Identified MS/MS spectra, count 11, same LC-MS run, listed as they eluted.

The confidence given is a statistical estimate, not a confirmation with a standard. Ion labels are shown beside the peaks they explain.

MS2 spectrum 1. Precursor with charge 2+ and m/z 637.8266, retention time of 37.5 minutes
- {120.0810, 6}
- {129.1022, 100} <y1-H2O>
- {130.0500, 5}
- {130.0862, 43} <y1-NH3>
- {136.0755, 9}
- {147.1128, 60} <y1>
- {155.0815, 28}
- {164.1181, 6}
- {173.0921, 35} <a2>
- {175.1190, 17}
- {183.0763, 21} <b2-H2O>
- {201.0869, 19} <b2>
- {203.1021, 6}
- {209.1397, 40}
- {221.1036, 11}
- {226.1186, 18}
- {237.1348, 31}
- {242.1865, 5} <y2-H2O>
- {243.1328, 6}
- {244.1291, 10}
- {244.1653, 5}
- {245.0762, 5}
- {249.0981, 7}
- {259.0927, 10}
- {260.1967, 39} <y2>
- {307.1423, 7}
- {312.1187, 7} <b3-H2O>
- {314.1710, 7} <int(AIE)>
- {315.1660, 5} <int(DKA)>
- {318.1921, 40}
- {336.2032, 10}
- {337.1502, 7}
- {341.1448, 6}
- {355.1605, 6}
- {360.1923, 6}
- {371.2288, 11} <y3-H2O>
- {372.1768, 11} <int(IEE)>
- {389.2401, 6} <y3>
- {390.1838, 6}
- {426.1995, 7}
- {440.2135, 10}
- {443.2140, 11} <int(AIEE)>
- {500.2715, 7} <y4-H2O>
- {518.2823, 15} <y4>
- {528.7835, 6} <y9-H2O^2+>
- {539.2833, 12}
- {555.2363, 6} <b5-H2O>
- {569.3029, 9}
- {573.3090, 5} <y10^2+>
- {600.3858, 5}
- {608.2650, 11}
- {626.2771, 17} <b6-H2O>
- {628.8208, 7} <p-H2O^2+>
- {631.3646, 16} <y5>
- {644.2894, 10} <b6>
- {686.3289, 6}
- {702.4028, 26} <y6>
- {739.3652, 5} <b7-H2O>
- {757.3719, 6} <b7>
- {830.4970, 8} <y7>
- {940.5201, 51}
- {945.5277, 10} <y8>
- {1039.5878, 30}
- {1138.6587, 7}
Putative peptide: EAEDKAIEELK (99%)
Formula: C54H91N13O22
Calculated monoisotopic mass: 1273.6402 Da
Precursor mass error: -1.2 ppm
Apparently also in the isolation window: HVVPNEVVVQR/2 at m/z 638.36, with 175.1190 (y1), 237.1348 (b2), 336.2032 (b3), 600.3858 (y5), 940.5201 (y8), 1039.5878 (y9), 1138.6587 (y10)

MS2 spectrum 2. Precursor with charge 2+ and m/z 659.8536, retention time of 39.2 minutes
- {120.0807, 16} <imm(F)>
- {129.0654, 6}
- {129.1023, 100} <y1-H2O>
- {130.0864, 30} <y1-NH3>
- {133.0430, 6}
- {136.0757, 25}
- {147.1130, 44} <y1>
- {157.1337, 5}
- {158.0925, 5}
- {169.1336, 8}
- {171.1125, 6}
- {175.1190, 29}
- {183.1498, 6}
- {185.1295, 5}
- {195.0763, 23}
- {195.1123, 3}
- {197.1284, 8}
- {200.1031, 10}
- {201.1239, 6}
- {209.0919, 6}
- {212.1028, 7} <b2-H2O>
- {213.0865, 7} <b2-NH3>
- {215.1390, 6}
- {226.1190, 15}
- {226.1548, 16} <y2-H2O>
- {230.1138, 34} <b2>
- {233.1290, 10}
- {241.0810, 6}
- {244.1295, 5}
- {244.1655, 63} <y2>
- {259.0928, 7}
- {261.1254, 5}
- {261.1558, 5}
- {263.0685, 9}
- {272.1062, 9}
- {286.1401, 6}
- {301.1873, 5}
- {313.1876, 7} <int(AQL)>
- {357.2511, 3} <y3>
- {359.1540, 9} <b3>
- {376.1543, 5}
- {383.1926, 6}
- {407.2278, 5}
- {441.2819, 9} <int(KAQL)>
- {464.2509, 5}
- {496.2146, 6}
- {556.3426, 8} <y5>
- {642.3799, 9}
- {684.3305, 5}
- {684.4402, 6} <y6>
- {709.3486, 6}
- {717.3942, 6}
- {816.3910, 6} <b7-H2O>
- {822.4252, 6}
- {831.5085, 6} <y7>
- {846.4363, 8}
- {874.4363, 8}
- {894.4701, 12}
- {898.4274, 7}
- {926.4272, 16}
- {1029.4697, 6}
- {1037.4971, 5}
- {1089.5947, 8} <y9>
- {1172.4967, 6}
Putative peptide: TQEEFKAQLPK (99%)
Formula: C59H95N15O19
Calculated monoisotopic mass: 1317.6929 Da
Precursor mass error: -0.2 ppm

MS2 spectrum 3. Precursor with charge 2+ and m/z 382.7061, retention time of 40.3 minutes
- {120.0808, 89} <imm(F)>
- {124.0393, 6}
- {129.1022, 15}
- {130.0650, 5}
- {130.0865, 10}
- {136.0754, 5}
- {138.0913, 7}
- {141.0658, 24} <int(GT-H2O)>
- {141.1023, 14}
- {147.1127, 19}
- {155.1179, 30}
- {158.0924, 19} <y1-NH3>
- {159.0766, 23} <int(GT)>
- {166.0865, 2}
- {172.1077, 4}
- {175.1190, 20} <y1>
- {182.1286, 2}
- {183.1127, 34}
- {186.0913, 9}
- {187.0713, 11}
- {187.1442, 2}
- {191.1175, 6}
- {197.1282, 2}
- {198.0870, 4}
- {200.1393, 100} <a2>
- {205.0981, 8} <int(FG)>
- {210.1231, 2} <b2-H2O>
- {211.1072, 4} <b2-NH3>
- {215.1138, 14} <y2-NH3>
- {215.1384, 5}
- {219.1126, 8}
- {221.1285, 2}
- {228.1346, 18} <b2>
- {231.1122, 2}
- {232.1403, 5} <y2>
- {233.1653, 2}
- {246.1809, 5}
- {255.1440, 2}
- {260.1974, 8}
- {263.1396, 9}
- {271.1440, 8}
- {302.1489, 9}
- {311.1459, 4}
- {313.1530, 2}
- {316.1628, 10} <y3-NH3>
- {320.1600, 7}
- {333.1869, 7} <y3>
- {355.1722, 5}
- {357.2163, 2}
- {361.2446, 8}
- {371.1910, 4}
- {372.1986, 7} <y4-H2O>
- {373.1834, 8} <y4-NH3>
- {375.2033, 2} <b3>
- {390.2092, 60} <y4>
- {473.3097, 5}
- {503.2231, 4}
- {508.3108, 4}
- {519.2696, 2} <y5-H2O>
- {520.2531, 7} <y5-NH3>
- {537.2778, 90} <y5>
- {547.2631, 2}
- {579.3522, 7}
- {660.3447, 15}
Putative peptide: NLFGTGR (99%)
Formula: C33H53N11O10
Calculated monoisotopic mass: 763.3977 Da
Precursor mass error: -0.1 ppm

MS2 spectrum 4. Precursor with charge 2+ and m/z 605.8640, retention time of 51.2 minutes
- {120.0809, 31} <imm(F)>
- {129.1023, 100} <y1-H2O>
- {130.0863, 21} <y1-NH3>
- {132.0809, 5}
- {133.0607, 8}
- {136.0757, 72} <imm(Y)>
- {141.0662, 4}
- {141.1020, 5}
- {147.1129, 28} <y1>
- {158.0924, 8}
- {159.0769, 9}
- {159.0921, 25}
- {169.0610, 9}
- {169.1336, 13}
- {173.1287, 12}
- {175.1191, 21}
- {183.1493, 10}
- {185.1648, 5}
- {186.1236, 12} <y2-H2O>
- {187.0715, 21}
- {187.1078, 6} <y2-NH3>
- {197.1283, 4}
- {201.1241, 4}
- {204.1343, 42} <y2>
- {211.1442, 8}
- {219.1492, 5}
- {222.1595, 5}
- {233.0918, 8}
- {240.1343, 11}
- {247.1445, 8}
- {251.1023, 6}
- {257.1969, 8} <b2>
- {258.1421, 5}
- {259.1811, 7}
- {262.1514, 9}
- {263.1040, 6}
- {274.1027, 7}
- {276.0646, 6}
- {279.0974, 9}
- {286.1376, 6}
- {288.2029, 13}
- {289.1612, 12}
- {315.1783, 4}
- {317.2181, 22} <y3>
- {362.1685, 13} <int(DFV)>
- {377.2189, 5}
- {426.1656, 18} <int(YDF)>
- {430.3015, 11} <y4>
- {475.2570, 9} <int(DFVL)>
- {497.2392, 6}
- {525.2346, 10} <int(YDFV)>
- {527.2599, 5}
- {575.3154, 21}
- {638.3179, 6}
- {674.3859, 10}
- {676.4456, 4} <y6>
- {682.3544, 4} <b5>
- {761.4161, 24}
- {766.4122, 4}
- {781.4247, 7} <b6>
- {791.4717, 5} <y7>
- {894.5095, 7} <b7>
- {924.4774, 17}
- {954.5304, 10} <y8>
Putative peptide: KKYDFVLLGK (99%)
Formula: C59H95N13O14
Calculated monoisotopic mass: 1209.7121 Da
Precursor mass error: +1.1 ppm

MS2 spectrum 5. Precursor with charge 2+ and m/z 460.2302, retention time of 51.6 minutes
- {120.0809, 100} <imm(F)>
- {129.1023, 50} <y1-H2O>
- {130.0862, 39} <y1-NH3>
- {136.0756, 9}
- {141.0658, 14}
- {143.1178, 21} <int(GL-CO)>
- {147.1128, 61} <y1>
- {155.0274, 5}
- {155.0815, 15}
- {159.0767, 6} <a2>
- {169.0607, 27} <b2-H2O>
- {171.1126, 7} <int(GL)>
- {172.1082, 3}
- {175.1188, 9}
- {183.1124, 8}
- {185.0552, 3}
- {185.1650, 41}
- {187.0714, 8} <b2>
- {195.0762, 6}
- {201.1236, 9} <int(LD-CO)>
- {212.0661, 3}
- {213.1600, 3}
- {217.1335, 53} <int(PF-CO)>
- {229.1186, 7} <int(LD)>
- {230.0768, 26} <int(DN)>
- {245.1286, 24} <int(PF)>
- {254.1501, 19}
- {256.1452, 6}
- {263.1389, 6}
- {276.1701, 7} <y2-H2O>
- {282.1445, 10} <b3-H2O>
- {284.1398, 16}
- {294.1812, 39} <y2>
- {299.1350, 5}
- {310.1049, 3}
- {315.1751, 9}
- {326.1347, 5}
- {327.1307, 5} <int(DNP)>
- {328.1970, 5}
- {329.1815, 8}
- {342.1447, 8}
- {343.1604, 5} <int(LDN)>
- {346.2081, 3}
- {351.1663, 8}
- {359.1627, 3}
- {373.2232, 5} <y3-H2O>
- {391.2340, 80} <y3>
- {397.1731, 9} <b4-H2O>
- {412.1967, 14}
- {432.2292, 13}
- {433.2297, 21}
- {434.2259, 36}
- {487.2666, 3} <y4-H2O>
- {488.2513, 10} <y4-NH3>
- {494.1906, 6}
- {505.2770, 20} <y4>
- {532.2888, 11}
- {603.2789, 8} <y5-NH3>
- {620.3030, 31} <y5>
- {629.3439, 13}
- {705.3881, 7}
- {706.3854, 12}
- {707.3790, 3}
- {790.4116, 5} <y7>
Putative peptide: EGLDNPFK (99%)
Formula: C41H62N10O14
Calculated monoisotopic mass: 918.4447 Da
Precursor mass error: +1.2 ppm

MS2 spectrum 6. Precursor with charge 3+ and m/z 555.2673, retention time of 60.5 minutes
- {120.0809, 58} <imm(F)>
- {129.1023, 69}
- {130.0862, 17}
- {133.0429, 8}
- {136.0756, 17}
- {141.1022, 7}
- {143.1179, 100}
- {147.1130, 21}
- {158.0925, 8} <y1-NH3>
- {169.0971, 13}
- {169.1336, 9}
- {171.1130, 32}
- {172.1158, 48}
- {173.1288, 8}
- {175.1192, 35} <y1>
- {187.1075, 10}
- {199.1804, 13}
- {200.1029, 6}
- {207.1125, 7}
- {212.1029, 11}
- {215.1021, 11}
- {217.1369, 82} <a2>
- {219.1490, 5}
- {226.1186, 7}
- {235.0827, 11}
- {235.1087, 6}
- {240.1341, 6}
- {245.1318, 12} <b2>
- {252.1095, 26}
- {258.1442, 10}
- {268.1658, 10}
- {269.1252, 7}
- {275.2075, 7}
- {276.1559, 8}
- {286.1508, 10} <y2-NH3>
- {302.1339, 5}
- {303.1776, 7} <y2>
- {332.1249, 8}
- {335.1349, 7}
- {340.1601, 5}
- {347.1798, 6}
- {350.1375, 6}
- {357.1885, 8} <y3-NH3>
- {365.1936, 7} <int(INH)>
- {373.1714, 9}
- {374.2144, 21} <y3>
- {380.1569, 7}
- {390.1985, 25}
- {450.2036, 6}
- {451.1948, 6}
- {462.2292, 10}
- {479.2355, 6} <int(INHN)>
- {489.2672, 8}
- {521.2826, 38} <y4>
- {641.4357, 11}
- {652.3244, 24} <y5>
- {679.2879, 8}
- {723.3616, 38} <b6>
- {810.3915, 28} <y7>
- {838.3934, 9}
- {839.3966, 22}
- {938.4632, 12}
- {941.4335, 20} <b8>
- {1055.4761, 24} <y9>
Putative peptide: MIINHNMSAMFAQR (99%)
Formula: C70H114N22O19S3
Calculated monoisotopic mass: 1662.7793 Da
Precursor mass error: +0.5 ppm

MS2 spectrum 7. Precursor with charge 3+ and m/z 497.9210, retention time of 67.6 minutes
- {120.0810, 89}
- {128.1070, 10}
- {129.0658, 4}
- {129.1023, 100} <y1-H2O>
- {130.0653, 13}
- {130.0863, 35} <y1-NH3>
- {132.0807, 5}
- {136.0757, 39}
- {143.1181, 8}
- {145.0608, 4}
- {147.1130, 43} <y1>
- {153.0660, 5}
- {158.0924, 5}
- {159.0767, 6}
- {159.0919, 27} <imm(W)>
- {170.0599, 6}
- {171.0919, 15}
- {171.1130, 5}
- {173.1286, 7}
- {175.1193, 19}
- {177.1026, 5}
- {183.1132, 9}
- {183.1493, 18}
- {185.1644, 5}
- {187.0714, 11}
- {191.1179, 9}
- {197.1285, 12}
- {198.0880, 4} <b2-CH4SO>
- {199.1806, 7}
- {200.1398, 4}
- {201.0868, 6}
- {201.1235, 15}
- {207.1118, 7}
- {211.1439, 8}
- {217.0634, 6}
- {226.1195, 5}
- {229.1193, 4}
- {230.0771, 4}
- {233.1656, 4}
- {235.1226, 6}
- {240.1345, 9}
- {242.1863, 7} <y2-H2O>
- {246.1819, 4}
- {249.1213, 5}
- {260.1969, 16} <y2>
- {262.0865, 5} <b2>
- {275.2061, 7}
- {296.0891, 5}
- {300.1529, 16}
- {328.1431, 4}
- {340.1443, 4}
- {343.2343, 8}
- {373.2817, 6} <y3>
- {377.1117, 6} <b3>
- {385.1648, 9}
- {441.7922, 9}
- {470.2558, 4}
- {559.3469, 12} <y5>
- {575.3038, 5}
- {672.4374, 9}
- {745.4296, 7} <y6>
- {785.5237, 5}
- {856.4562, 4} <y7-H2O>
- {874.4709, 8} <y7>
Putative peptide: M(ox)NDLKEWGELLK (99%)
Formula: C66H106N16O21S
Calculated monoisotopic mass: 1490.7439 Da
Precursor mass error: -1.8 ppm

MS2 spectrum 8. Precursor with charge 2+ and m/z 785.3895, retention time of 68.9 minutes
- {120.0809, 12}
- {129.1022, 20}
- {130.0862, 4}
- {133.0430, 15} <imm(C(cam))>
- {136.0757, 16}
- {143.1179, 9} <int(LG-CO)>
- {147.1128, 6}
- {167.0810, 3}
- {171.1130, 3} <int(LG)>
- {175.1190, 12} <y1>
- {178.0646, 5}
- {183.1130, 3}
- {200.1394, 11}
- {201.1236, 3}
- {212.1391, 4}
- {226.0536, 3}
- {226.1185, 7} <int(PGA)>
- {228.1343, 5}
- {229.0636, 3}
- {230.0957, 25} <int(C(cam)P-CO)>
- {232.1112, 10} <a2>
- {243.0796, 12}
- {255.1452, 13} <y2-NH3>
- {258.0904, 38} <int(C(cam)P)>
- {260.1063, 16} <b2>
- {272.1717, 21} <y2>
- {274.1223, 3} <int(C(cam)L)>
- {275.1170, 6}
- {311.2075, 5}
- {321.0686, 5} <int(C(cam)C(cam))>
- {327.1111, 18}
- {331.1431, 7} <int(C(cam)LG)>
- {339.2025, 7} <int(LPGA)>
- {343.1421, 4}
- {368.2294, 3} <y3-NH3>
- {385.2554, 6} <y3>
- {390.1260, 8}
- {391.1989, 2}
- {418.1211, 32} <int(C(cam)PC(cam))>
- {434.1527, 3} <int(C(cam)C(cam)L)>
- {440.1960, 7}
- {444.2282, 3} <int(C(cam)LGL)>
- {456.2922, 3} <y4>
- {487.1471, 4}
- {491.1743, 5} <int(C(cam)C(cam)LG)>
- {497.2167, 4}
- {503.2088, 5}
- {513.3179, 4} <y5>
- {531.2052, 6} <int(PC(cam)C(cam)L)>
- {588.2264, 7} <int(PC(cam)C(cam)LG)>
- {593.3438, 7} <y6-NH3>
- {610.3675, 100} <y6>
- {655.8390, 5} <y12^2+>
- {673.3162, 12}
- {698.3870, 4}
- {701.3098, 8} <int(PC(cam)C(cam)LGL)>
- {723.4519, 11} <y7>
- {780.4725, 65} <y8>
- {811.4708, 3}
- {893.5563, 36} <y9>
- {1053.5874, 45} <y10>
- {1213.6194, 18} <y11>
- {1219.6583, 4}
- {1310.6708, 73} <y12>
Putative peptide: VC(cam)PC(cam)C(cam)LGLPGALPR (99%)
Formula: C66H112N20O18S3
Calculated monoisotopic mass: 1568.7626 Da
Precursor mass error: +1.2 ppm

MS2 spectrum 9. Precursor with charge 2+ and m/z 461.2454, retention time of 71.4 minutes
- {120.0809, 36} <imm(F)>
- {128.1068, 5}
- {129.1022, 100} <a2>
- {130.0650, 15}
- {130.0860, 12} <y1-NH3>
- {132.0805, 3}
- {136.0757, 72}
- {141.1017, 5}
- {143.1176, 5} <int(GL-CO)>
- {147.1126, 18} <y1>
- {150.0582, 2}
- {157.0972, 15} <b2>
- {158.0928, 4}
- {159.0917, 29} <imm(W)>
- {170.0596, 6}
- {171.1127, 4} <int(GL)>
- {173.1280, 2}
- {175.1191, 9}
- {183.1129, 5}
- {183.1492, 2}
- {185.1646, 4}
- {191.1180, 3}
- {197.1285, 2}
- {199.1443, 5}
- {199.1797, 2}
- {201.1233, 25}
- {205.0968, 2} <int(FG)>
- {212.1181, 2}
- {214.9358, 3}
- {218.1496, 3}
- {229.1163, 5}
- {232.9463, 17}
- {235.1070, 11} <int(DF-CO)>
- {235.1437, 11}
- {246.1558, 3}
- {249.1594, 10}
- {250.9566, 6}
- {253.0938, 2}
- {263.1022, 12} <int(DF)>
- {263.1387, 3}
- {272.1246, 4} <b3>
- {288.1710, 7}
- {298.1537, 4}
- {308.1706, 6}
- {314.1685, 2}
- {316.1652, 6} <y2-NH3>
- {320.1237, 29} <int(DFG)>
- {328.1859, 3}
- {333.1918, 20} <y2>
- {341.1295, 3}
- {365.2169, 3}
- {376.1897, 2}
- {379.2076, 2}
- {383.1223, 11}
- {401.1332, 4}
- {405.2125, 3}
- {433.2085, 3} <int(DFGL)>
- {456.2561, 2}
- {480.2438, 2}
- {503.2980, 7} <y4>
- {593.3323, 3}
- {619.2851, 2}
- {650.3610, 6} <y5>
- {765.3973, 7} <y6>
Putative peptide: GVDFGLWK (95%)
Formula: C45H64N10O11
Calculated monoisotopic mass: 920.4756 Da
Precursor mass error: +0.7 ppm

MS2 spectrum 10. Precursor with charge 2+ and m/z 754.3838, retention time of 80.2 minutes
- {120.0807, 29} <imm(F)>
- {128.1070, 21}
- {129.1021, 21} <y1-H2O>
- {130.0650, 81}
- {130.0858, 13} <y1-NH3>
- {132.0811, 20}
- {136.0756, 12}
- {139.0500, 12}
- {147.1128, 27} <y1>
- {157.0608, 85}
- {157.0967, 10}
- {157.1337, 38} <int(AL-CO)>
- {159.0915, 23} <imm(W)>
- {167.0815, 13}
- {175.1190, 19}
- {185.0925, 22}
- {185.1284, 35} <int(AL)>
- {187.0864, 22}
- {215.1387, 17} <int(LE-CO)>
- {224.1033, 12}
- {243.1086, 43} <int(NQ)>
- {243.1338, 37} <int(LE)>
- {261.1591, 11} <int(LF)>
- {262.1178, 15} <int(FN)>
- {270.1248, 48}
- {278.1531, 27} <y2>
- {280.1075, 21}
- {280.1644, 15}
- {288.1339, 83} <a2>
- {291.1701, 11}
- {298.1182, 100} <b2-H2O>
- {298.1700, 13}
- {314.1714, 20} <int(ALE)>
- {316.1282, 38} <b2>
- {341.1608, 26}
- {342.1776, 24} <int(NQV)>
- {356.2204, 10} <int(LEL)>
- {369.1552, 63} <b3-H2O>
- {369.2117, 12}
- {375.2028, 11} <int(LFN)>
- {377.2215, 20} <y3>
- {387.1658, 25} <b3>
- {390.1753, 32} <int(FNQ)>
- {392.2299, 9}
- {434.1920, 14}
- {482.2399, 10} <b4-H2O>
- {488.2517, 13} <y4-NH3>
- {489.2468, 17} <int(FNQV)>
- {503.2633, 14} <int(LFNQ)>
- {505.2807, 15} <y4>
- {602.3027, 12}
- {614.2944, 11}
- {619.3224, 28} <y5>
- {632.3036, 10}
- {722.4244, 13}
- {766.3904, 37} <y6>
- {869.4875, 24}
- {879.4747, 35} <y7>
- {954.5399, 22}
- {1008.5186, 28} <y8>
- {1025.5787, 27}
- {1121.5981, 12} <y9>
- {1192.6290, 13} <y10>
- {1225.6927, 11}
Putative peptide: EWALELFNQVMK (99%)
Formula: C70H106N16O19S
Calculated monoisotopic mass: 1506.7541 Da
Precursor mass error: -0.7 ppm

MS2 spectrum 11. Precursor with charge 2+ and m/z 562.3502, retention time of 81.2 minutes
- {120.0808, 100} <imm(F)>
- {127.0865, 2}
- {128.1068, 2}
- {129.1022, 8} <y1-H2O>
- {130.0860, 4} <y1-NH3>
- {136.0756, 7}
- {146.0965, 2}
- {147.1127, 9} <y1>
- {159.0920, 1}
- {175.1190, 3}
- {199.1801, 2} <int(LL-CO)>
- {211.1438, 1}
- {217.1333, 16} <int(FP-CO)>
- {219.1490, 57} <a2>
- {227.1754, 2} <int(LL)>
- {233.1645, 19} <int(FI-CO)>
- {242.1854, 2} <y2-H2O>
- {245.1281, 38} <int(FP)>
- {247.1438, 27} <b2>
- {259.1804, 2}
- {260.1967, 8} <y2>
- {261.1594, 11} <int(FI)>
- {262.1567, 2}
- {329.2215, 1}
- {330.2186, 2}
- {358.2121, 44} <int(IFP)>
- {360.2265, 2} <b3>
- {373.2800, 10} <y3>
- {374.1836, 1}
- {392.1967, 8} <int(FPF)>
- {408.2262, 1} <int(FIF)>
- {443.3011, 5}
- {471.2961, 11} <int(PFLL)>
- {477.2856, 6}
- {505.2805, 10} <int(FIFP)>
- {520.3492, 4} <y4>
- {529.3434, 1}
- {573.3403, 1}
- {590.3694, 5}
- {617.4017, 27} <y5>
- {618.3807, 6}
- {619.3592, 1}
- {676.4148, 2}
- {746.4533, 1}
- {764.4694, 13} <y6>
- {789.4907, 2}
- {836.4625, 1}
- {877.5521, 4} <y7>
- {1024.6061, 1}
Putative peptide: VFIFPFLLK (99%)
Formula: C61H90N10O10
Calculated monoisotopic mass: 1122.6841 Da
Precursor mass error: +1.5 ppm

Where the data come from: Source organism: Treponema denticola ATCC 35405. Conditions of this sample: strain: ATCC 35405. Proteins were cut into peptides with trypsin. Data were collected on Q Exactive.